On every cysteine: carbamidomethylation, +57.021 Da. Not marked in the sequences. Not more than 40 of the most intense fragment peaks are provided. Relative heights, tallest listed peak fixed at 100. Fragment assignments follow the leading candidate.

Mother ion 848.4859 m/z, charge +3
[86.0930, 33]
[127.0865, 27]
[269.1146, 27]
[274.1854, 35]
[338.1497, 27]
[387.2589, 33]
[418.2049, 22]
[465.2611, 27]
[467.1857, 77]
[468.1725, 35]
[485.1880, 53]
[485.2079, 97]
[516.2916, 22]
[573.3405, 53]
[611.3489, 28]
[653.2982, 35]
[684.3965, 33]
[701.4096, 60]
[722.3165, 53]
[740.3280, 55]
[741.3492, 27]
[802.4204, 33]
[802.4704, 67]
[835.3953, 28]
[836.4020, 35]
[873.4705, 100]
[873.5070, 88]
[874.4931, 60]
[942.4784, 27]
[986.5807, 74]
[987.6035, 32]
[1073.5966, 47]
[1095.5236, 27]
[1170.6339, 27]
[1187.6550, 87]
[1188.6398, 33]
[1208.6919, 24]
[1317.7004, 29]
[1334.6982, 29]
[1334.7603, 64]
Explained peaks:
mz,ion
873.4705,y7
986.5807,y8
1073.5966,y9
Match: VLVTMAVWVASILSSILDTIFHK (weak)
Measured neutral mass: 2542.436 Da

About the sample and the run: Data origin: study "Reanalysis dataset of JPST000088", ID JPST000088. The biological material was derived from Homo sapiens. Protease for the digest: trypsin. For these measurements the instrument was TripleTOF 5600.